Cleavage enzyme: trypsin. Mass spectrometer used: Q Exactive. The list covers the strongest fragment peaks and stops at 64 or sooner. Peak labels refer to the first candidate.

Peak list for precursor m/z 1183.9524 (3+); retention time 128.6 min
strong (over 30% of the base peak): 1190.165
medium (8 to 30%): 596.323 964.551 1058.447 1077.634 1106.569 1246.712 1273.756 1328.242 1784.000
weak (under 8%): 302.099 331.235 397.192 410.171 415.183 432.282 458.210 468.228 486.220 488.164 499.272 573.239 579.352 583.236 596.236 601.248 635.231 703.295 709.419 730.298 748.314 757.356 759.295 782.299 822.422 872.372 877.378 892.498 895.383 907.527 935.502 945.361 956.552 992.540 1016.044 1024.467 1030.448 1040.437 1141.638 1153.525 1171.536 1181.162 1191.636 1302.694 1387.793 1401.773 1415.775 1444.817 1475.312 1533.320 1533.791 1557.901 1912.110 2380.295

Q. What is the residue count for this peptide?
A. It has 34 residues.

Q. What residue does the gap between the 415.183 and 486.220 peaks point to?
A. Here the gap is 71.037, a match for alanine (A) with its residue mass of 71.037.

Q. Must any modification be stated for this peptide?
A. No modification to report.

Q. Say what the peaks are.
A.
302.099,internal-GED
331.235,y3+
397.192,internal-PPMA
410.171,internal-DFF
415.183,b4+
432.282,y4+
458.210,internal-FFY
468.228,internal-PPMAA
486.220,b5+
499.272,internal-PMAAK
573.239,internal-DFFY
579.352,y5+
583.236,b6-H2O+
596.323,internal-PPMAAK
601.248,b6+
730.298,b7-H2O+
748.314,b7+
877.378,b8-H2O+
892.498,y18++
895.383,b8+
907.527,y9+
956.552,y19++
964.551,y10+
1030.448,a9+
1040.437,b9-H2O+
1058.447,b9+
1077.634,y11+
1141.638,y23++
1153.525,b10-H2O+
1171.536,b10+
1181.162,y24-H2O++
1190.165,y24++
1246.712,y25++
1273.756,y13+
1328.242,y26++
1387.793,y14+
1401.773,y27++
1444.817,y15+
1475.312,y28++
1557.901,y16+
1784.000,y18+
1912.110,y19+

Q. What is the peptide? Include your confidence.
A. LGEDADFFYLPPMAAKPELGNPVLGGGTLFTIAK (firm)

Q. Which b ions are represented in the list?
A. b4, b5, b6, b7, b8, b9 and b10.